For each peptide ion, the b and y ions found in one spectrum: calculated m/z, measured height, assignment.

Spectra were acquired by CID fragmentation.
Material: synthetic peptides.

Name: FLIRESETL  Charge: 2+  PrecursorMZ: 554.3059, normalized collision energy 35
(233.1496,61%) y(2)
(261.1598,23%) b(2)
(330.1974,1%) b(5) 2+
(362.1922,4%) y(3)
(374.2438,9%) b(3)
(424.2296,11%) y(7) 2+
(438.2347,17%) b(7) 2+
(449.2242,3%) y(4)
(488.7585,100%) b(8) 2+
(530.3449,22%) b(4)
(578.2668,5%) y(5)
(659.3875,9%) b(5)
(734.3679,20%) y(6)
(746.4196,15%) b(6)
(847.4520,59%) y(7)
(875.4622,82%) b(7)
(960.5360,2%) y(8)
(976.5098,31%) b(8)

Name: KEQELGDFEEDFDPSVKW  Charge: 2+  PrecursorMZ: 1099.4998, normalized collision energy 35
(333.1921,4%) y(2)
(386.2034,1%) b(3)
(432.2605,1%) y(3)
(515.2460,1%) b(4)
(519.2925,1%) y(4)
(603.2697,1%) b(10) 2+
(616.3453,60%) y(5)
(626.2800,1%) y(10) 2+
(628.3301,3%) b(5)
(685.3515,1%) b(6)
(731.3723,4%) y(6)
(734.3174,1%) b(12) 2+
(757.3277,1%) y(12) 2+
(785.8384,1%) y(13) 2+
(791.8308,1%) b(13) 2+
(800.3785,18%) b(7)
(840.3572,1%) b(14) 2+
(842.3805,1%) y(14) 2+
(878.4407,10%) y(7)
(883.8732,1%) b(15) 2+
(906.9018,1%) y(15) 2+
(933.4074,4%) b(16) 2+
(947.4469,5%) b(8)
(970.9311,1%) y(16) 2+
(993.4677,6%) y(8)
(997.4549,4%) b(17) 2+
(1035.4524,3%) y(17) 2+
(1076.4895,8%) b(9)
(1122.5103,5%) y(9)
(1205.5321,7%) b(10)
(1251.5529,5%) y(10)
(1320.5590,20%) b(11)
(1398.6212,19%) y(11)
(1467.6274,8%) b(12)
(1513.6482,3%) y(12)
(1570.6697,12%) y(13)
(1582.6544,100%) b(13)
(1679.7072,1%) b(14)
(1683.7537,5%) y(14)
(1766.7391,2%) b(15)
(1812.7963,2%) y(15)
(1865.8076,13%) b(16)
(1940.8549,1%) y(16)
(1993.9026,1%) b(17)

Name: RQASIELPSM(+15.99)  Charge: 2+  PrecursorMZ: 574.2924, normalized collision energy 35
(166.0532,3%) y(1)
(253.0853,7%) y(2)
(285.1670,1%) b(2)
(343.1850,1%) b(6) 2+
(350.1380,1%) y(3)
(356.2041,2%) b(3)
(399.7271,3%) b(7) 2+
(443.2361,1%) b(4)
(448.2534,100%) b(8) 2+
(463.2221,1%) y(4)
(491.7694,9%) b(9) 2+
(556.3202,10%) b(5)
(592.2647,1%) y(5)
(685.3628,1%) b(6)
(705.3488,1%) y(6)
(792.3808,3%) y(7)
(798.4468,1%) b(7)
(863.4179,3%) y(8)
(895.4996,25%) b(8)
(982.5316,6%) b(9)
(991.4765,1%) y(9)

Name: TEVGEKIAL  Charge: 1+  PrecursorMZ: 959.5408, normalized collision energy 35
(316.2231,1%) y(3)
(330.1660,1%) b(3)
(387.1874,1%) b(4)
(444.3181,5%) y(4)
(516.2300,13%) b(5)
(573.3607,2%) y(5)
(630.3821,7%) y(6)
(644.3250,21%) b(6)
(729.4505,20%) y(7)
(757.4091,100%) b(7)
(828.4462,57%) b(8)
(858.4931,1%) y(8)

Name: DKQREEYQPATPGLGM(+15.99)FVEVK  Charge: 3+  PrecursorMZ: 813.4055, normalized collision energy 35
(244.1292,1%) b(2)
(246.1812,3%) y(2)
(311.1840,1%) y(5) 2+
(329.1694,1%) b(5) 2+
(372.1878,1%) b(3)
(375.2238,2%) y(3)
(384.7017,1%) y(6) 2+
(393.6907,1%) b(6) 2+
(413.2124,1%) y(7) 2+
(474.2922,1%) y(4)
(475.2223,2%) b(7) 2+
(528.2889,4%) b(4)
(539.2516,22%) b(8) 2+
(546.7916,53%) y(10) 2+
(597.3154,14%) y(11) 2+
(621.3607,4%) y(5)
(623.2966,34%) b(10) 2+
(632.8339,1%) y(12) 2+
(657.3315,5%) b(5)
(673.8204,98%) b(11) 2+
(681.3603,41%) y(13) 2+
(722.3468,3%) b(12) 2+
(745.3896,2%) y(14) 2+
(750.8575,6%) b(13) 2+
(768.3961,3%) y(6)
(786.3741,29%) b(6)
(807.3995,1%) b(14) 2+
(825.4175,12%) y(7)
(835.9103,3%) b(15) 2+
(891.4426,1%) y(16) 2+
(909.4280,2%) b(16) 2+
(938.5016,5%) y(8)
(949.4374,6%) b(7)
(955.9639,1%) y(17) 2+
(982.9622,2%) b(17) 2+
(995.5230,12%) y(9)
(1032.4963,7%) b(18) 2+
(1077.4960,50%) b(8)
(1092.5758,100%) y(10)
(1097.0177,14%) b(19) 2+
(1098.0437,9%) y(19) 2+
(1146.5519,8%) b(20) 2+
(1174.5487,1%) b(9)
(1193.6234,18%) y(11)
(1245.5858,6%) b(10)
(1264.6606,3%) y(12)
(1346.6335,13%) b(11)
(1361.7134,16%) y(13)
(1489.7720,1%) y(14)
(1652.8352,1%) y(15)

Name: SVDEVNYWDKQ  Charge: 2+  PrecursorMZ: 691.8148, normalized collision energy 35
(275.1714,16%) y(2)
(302.1347,11%) b(3)
(370.1741,1%) y(5) 2+
(390.1983,29%) y(3)
(427.1956,1%) y(6) 2+
(431.1772,17%) b(4)
(530.2457,26%) b(5)
(541.2511,1%) y(8) 2+
(576.2776,59%) y(4)
(598.7646,40%) y(9) 2+
(618.7802,5%) b(10) 2+
(644.2886,16%) b(6)
(648.2988,2%) y(10) 2+
(739.3409,39%) y(5)
(807.3519,30%) b(7)
(853.3839,100%) y(6)
(952.4523,28%) y(7)
(993.4312,20%) b(8)
(1081.4949,17%) y(8)
(1108.4581,36%) b(9)
(1196.5219,55%) y(9)
(1236.5531,53%) b(10)

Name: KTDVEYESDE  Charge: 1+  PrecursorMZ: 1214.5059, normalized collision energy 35
(345.1768,1%) b(3)
(350.1194,1%) y(3)
(444.2453,3%) b(4)
(479.1620,1%) y(4)
(573.2878,15%) b(5)
(642.2253,5%) y(5)
(736.3512,21%) b(6)
(771.2679,3%) y(6)
(865.3938,48%) b(7)
(870.3364,5%) y(7)
(952.4258,24%) b(8)
(985.3633,1%) y(8)
(1067.4528,100%) b(9)
(1086.4110,4%) y(9)

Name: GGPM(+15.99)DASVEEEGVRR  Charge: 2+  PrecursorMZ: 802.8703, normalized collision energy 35
(331.2201,1%) y(2)
(359.1384,1%) b(4)
(430.2885,1%) y(3)
(437.7225,1%) y(7) 2+
(474.1653,1%) b(5)
(487.2567,8%) y(8) 2+
(487.3099,8%) y(4)
(530.7727,2%) y(9) 2+
(545.2025,1%) b(6)
(566.2913,100%) y(10) 2+
(616.3525,8%) y(5)
(623.8047,4%) y(11) 2+
(632.2344,1%) b(7)
(697.3224,1%) y(12) 2+
(715.8145,1%) b(14) 2+
(731.3029,1%) b(8)
(745.3951,8%) y(6)
(745.8488,8%) y(13) 2+
(774.3596,1%) y(14) 2+
(860.3455,1%) b(9)
(874.4377,1%) y(7)
(973.5061,1%) y(8)
(989.3881,1%) b(10)
(1060.5382,2%) y(9)
(1118.4307,1%) b(11)
(1131.5753,4%) y(10)
(1175.4521,1%) b(12)
(1246.6022,1%) y(11)
(1274.5205,1%) b(13)
(1393.6376,1%) y(12)
(1430.6216,3%) b(14)

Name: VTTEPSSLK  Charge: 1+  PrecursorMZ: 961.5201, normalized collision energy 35
(302.1711,1%) b(3)
(347.2289,4%) y(3)
(431.2137,2%) b(4)
(434.2609,3%) y(4)
(528.2664,1%) b(5)
(531.3137,100%) y(5)
(615.2985,3%) b(6)
(660.3563,6%) y(6)
(702.3304,2%) b(7)
(761.4039,23%) y(7)
(815.4146,7%) b(8)
(862.4517,5%) y(8)

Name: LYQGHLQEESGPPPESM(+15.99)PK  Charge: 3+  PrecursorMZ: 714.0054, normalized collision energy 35
(239.6201,1%) y(4) 2+
(244.1656,3%) y(2)
(277.1547,2%) b(2)
(300.1505,1%) b(5) 2+
(304.1414,1%) y(5) 2+
(352.6678,7%) y(6) 2+
(391.2010,2%) y(3)
(401.1942,16%) y(7) 2+
(405.2133,1%) b(3)
(420.7218,1%) b(7) 2+
(449.7206,100%) y(8) 2+
(462.2347,1%) b(4)
(478.2313,22%) y(9) 2+
(478.2330,22%) y(4)
(485.2431,2%) b(8) 2+
(521.7473,16%) y(10) 2+
(549.7643,11%) b(9) 2+
(586.2686,6%) y(11) 2+
(593.2804,16%) b(10) 2+
(599.2936,9%) b(5)
(607.2756,3%) y(5)
(621.7911,55%) b(11) 2+
(650.7899,8%) y(12) 2+
(670.3175,40%) b(12) 2+
(704.3284,33%) y(6)
(714.8192,1%) y(13) 2+
(771.3613,2%) y(14) 2+
(801.3811,51%) y(7)
(831.8915,4%) b(15) 2+
(840.4363,8%) b(7)
(868.4014,4%) y(16) 2+
(875.4076,5%) b(16) 2+
(898.4339,76%) y(8)
(932.4307,11%) y(17) 2+
(948.9253,12%) b(17) 2+
(955.4553,20%) y(9)
(969.4789,7%) b(8)
(997.4517,1%) b(18) 2+
(1042.4874,9%) y(10)
(1098.5215,12%) b(9)
(1171.5299,1%) y(11)
(1185.5535,15%) b(10)
(1242.5750,46%) b(11)
(1300.5725,1%) y(12)
(1339.6277,1%) b(12)

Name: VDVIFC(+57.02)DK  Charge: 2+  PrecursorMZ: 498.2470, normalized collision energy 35
(147.1128,1%) y(1)
(215.1026,30%) b(2)
(262.1397,2%) y(2)
(314.1711,40%) b(3)
(341.6651,1%) y(5) 2+
(391.1993,12%) y(6) 2+
(422.1704,13%) y(3)
(427.2551,31%) b(4)
(448.7128,1%) y(7) 2+
(569.2388,100%) y(4)
(574.3235,8%) b(5)
(682.3229,82%) y(5)
(734.3542,2%) b(6)
(781.3913,85%) y(6)
(849.3811,2%) b(7)
(896.4182,10%) y(7)

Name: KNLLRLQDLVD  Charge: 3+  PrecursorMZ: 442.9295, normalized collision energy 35
(134.0448,18%) y(1)
(178.6183,1%) b(3) 2+
(233.1132,4%) y(2)
(235.1603,1%) b(4) 2+
(243.1452,1%) b(2)
(313.2108,1%) b(5) 2+
(346.1973,1%) y(3)
(356.2292,1%) b(3)
(429.7376,1%) y(7) 2+
(433.7822,3%) b(7) 2+
(461.2242,1%) y(4)
(469.3133,1%) b(4)
(486.2797,1%) y(8) 2+
(491.2956,2%) b(8) 2+
(542.8217,1%) y(9) 2+
(597.3719,100%) b(10) 2+
(625.4144,1%) b(5)
(702.3668,1%) y(6)
(738.4985,1%) b(6)
(858.4680,1%) y(7)
(866.5571,1%) b(7)
(1094.6681,1%) b(9)

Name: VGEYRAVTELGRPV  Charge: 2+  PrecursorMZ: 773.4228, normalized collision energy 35
(215.1390,1%) y(2)
(286.1397,1%) b(3)
(371.2401,1%) y(3)
(386.2216,1%) y(7) 2+
(388.2085,1%) b(7) 2+
(428.2616,3%) y(4)
(435.7558,1%) y(8) 2+
(449.2031,1%) b(4)
(471.2744,1%) y(9) 2+
(503.2536,1%) b(9) 2+
(541.3456,23%) y(5)
(549.3250,2%) y(10) 2+
(588.3064,2%) b(11) 2+
(605.3042,6%) b(5)
(630.8566,100%) y(11) 2+
(666.3569,83%) b(12) 2+
(670.3882,4%) y(6)
(676.3413,3%) b(6)
(695.3779,2%) y(12) 2+
(714.8834,12%) b(13) 2+
(723.8886,68%) y(13) 2+
(775.4097,1%) b(7)
(870.5043,7%) y(8)
(876.4574,2%) b(8)
(941.5414,17%) y(9)
(1005.5000,27%) b(9)
(1097.6426,1%) y(10)
(1118.5841,5%) b(10)
(1175.6055,5%) b(11)
(1331.7067,1%) b(12)

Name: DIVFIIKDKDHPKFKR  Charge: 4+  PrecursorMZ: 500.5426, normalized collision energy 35
(152.1106,1%) y(2) 2+
(175.1190,1%) y(1)
(229.1183,4%) b(2)
(271.5012,1%) y(6) 3+
(289.6923,1%) y(4) 2+
(303.2139,1%) y(2)
(328.1867,1%) b(3)
(338.2187,4%) y(5) 2+
(352.5418,1%) y(8) 3+
(358.2182,1%) b(9) 3+
(390.8841,1%) y(9) 3+
(396.5605,1%) b(10) 3+
(406.7481,2%) y(6) 2+
(415.2627,1%) b(7) 2+
(433.5825,1%) y(10) 3+
(450.2823,1%) y(3)
(464.2616,1%) y(7) 2+
(474.5977,1%) b(12) 3+
(475.2551,1%) b(4)
(508.9718,2%) y(12) 3+
(517.2961,1%) b(13) 3+
(528.3091,1%) y(8) 2+
(536.8237,1%) b(9) 2+
(566.3189,1%) b(14) 3+
(578.3773,1%) y(4)
(588.3392,1%) b(5)
(591.0175,100%) y(14) 3+
(594.3372,1%) b(10) 2+
(609.0172,1%) b(15) 3+
(628.7121,1%) y(15) 3+
(649.8701,1%) y(10) 2+
(662.8666,3%) b(11) 2+
(675.4301,1%) y(5)
(701.4232,1%) b(6)
(706.4120,1%) y(11) 2+
(762.9541,1%) y(12) 2+
(775.4405,1%) b(13) 2+
(812.4890,1%) y(6)
(829.5182,1%) b(7)
(927.5159,1%) y(7)
(942.5645,1%) y(15) 2+
(944.5452,1%) b(8)
(1072.6401,1%) b(9)
(1170.6378,1%) y(9)